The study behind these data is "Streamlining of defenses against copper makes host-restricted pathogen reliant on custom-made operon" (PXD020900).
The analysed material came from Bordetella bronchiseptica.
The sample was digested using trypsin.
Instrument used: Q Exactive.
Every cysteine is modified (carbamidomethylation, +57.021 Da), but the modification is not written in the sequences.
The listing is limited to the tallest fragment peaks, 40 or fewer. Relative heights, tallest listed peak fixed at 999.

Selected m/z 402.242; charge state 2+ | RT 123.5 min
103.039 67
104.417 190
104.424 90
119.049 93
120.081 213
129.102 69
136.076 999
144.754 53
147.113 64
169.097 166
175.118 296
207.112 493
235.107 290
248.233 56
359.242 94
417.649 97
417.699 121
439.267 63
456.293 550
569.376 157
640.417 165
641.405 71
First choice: YALPALR
ID confidence: very high
Calculated monoisotopic mass: 802.4701 Da
Intensity explained: 73%
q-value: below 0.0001
Species: Bordetella bronchiseptica
Neutral mass: 802.469 Da
Residues whose order the peaks leave open: A5-L6
Marked peaks:
| m/z | ion |
|---|---|
| 136.08 | Imm-Y |
| 169.10 | int(PA) |
| 175.12 | y1 |
| 207.11 | a2 |
| 235.11 | b2 |
| 359.24 | y3 |
| 439.27 | y4-NH3 |
| 456.29 | y4 |
| 569.38 | y5 |
| 640.42 | y6 |